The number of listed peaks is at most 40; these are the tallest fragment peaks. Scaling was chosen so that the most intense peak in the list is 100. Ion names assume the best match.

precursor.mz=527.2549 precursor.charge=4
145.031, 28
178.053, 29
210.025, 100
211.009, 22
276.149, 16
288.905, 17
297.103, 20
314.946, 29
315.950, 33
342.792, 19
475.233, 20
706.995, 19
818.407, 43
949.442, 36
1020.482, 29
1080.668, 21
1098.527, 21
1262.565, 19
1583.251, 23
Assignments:
  818.41 y6
  949.44 y7
  475.23 y7(2+)
  1020.48 y8
Best candidate: VGSEEKWAQAAMEYLHEK (60%)
Neutral mass: 2104.990 Da

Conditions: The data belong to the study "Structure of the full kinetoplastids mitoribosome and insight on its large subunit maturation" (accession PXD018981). The study's record names Leishmania tarentolae and Trypanosoma cruzi cruzi. Digestion was done with trypsin. Instrument = Q Exactive.